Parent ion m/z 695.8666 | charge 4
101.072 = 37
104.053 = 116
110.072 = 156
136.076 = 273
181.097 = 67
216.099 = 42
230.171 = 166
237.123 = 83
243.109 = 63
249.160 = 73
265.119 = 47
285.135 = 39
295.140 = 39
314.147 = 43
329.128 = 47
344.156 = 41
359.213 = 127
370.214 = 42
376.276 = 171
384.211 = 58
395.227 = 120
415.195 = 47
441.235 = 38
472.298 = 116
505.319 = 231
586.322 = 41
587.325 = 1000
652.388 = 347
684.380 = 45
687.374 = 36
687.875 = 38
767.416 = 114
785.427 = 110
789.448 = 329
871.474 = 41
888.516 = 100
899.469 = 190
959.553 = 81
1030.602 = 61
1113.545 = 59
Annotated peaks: imm. Q at 101.072 | imm. M at 104.053 | imm. H at 110.072 | imm. Y at 136.076 | TN internal at 216.099 | cleaved tag at 230.171 | TY-CO internal at 237.123 | NQ internal at 243.109 | TY internal at 265.119 | HF internal at 285.135 | NQA internal at 314.147 | TNQ internal at 344.156 | b1+ at 359.213 | y1+ at 376.276 | y4++ at 395.227 | TNQA internal at 415.195 | b2+ at 472.298 | y2+ at 505.319 | b3+ at 587.325 | y3+ at 652.388 | b4+ at 684.380 | y10++ at 687.374 | y10++ isotope at 687.875 | b5-H2O+ at 767.416 | b5+ at 785.427 | y4+ at 789.448 | a6+ at 871.474 | y5+ at 888.516 | b6+ at 899.469 | y6+ at 959.553 | b8-H2O+ at 1113.545
Best candidate: [+229.1629]-ELDPTNMTYITNQAAVHFEK[+229.1629]
Estimated probability: 99%
Also possible: -
Modified residues: a TMT 6/10/11-plex tag on the N-terminus and a TMT 6/10/11-plex tag on K20 | Cleavages seen: 13 of 19 | Species: Mus musculus | Neutral mass: 2779.437 Da

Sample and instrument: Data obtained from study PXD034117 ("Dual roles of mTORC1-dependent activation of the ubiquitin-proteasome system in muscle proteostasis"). The biological material was derived from Mus musculus. Sample details: material: skeletal muscle. Digestion: trypsin. The measurements were made on Q Exactive HF.